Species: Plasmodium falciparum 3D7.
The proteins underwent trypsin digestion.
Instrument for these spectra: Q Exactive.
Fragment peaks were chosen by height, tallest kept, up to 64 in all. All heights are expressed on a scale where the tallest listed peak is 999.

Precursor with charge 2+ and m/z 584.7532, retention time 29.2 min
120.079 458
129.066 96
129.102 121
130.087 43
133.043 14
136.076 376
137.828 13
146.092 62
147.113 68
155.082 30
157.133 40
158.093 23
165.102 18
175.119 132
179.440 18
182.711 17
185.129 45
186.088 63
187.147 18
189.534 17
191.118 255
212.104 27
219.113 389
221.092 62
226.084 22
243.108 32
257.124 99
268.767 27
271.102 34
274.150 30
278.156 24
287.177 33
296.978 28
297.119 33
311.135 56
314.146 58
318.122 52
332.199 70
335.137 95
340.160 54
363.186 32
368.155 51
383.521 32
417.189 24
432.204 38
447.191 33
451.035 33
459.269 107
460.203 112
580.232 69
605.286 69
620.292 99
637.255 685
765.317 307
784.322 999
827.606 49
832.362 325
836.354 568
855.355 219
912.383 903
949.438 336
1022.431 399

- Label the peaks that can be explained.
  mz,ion
120.079,imm F
129.066,b2
133.043,imm C(cam)
158.093,y1-NH3
175.119,y1
186.088,int(GQ)
191.118,int(AF-CO)
219.113,int(AF)
243.108,int(GQG)
257.124,b3
297.119,b4-NH3
314.146,b4
318.122,y2-NH3
368.155,b5-NH3
580.232,y4
637.255,y5
784.322,y6
855.355,y7
912.383,y8

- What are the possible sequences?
  1. AGQGAFGNMC(cam)R: firm

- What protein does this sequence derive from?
  Large ribosomal subunit protein uL4 (PF3D7_0507100, Q8I431), residues 87 to 97.

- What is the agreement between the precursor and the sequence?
  Since the calculated m/z is 584.7529, the error works out to +0.4 ppm.